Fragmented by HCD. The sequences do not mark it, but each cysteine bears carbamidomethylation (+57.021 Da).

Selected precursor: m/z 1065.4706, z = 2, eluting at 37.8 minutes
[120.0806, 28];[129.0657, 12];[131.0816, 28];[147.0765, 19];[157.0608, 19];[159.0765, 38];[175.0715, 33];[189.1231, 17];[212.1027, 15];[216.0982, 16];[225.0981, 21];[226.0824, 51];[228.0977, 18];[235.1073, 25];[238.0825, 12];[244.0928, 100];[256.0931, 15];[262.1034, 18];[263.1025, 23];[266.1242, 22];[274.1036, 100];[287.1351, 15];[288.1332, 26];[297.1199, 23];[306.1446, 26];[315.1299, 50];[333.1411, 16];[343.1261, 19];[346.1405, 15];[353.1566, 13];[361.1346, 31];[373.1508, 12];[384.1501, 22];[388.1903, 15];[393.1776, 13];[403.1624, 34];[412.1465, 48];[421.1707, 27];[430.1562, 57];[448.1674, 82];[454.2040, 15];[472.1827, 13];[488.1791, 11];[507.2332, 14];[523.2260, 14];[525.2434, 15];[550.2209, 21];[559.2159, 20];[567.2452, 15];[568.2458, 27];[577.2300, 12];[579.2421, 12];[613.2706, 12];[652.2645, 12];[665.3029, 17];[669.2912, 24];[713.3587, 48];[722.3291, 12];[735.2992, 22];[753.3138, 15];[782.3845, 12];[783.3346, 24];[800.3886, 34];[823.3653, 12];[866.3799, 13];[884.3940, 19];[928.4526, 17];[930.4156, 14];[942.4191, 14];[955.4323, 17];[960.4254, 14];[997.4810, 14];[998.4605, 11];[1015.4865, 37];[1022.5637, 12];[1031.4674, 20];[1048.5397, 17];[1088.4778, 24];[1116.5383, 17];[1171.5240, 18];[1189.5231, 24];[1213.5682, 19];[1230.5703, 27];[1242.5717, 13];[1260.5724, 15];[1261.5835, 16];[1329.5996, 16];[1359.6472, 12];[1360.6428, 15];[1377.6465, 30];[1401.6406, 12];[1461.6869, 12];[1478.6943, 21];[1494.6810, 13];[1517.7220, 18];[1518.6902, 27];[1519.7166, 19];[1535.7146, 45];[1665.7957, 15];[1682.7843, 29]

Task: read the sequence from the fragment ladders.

From precursor m/z 1065.4706 and charge 2+, the neutral mass comes to 2128.927 Da.

y series read C-terminus first; origin at water plus a proton (19.018):
y2 189.1231: +170.1053 = a gap consistent with A + V, or G + L/I
y ion 713.3587: +524.2356 = an unassigned stretch
y ion 800.3886: +87.0299 = S
y ion 928.4526: +128.0640 = Q
y ion 1015.4865: +87.0339 = S
y ion 1116.5383: +101.0518 = T
y ion 1230.5703: +114.0320 = N
y ion 1377.6465: +147.0762 = F
y ion 1478.6943: +101.0478 = T
y ion 1535.7146: +57.0203 = G
y ion 1682.7843: +147.0697 = F
Subtract the last y ion from the whole peptide (MH+): 447.15 = an unassigned stretch

b series (read from the N-terminus; start 1.007, a proton):
b2 175.0715: +174.0642 = perhaps S + S
b3 262.1034: +87.0319 = S
b4 333.1411: +71.0377 = A
b5 448.1674: +115.0263 = D
b7 652.2645: +204.0971 = a gap consistent with F + G
b8 753.3138: +101.0493 = T

These singly charged ions give only part of the sequence: (174.0642 Da)SADFGTFNTSQS(524.2356 Da)(170.1053 Da).

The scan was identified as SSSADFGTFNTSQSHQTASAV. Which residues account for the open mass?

Gap 174.0642 -> SS (174.064)
Gap 524.2356 -> HQTAS (524.234)
Gap 170.1053 -> AV (170.106)
Its calculated mass is 2128.930 Da, and the precursor gives 2128.927.

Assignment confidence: 99%
Peak assignments:
189.1231  y2
713.3587  y7
800.3886  y8
928.4526  y9
1015.4865  y10
1116.5383  y11
1230.5703  y12
1377.6465  y13
1478.6943  y14
1535.7146  y15
1682.7843  y16
175.0715  b2
262.1034  b3
333.1411  b4
448.1674  b5
652.2645  b7
753.3138  b8
782.3845  y8-H2O
997.4810  y10-H2O
998.4605  y10-NH3
1213.5682  y12-NH3
1359.6472  y13-H2O
1461.6869  y14-NH3
1517.7220  y15-H2O
1518.6902  y15-NH3
157.0608  b2-H2O
244.0928  b3-H2O
315.1299  b4-H2O
430.1562  b5-H2O
577.2300  b6-H2O
735.2992  b8-H2O
147.0765  a2
131.0816  internal-SA-CO
159.0765  internal-SA
216.0982  internal-NT
225.0981  internal-SH
235.1073  internal-DF-CO
256.0931  internal-SAD-H2O
263.1025  internal-DF
266.1242  internal-HQ
274.1036  internal-SAD
288.1332  internal-FGT-H2O
306.1446  internal-FGT
353.1566  internal-QSH
361.1346  internal-SSAD
421.1707  internal-SADF
454.2040  internal-SHQT
120.0806  F immonium
1360.6428  y13-H2O iso1